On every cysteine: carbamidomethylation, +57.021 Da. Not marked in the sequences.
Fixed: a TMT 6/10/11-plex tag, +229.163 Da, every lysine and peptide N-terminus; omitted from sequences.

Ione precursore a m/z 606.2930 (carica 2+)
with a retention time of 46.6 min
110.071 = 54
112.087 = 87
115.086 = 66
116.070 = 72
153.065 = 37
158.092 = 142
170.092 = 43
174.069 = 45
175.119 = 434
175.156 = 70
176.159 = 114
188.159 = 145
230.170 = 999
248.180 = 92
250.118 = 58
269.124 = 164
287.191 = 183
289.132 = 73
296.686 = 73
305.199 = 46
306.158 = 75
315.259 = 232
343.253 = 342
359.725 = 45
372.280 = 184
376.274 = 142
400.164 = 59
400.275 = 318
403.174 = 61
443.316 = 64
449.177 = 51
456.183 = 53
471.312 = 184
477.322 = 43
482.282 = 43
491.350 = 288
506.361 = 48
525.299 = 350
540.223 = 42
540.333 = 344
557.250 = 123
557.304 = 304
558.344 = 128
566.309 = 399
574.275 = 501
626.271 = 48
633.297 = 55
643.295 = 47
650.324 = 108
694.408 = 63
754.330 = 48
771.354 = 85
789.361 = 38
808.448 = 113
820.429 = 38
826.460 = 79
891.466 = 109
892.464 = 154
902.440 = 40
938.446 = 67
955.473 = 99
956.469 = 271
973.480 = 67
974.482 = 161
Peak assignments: imm. R-NH3 at 112.087 | y(1)-NH3+ at 158.092 | y(1)+ at 175.119 | intact tag at 230.170 | internal PGN at 269.124 | y(2)-NH3+ at 289.132 | y(2)+ at 306.158 | a(1)+ at 315.259 | b(1)+ at 343.253 | internal PGNM at 400.164 | y(3)-NH3+ at 403.174 | a(2)+ at 443.316 | b(2)+ at 471.312 | b(3)-H3PO4+ at 540.333 | y(5)-NH3+ at 557.250 | prec-H3PO4++ at 557.304 | y(5)+ at 574.275 | y(6)-H3PO4+ at 643.295 | b(5)-H3PO4+ at 694.408 | y(7)-H3PO4+ at 771.354 | b(6)-H3PO4+ at 808.448
Suggested sequence: LQS(+79.97)PGNMR 0.99
Modified residues: phosphorylation on S3; Elemental formula: C44[13C]4H84N14[15N]O17PS; Calculated mass: 1210.5732 Da; Precursor error: -1.5 ppm; Bonds covered: 5 of 7; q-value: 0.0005; Source protein: DNA-directed RNA polymerase I subunit RPA49 (POLR1E, Q9GZS1); Protein positions: 33-40; Neutral mass: 1210.571 Da

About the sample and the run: The sample was prepared from Homo sapiens. Experimental condition: strain: KKU-100; material: biliary tract cancer cells; extract: IMAC phosphopeptide enrichment. enzyme=trypsin. Data acquired on Q Exactive.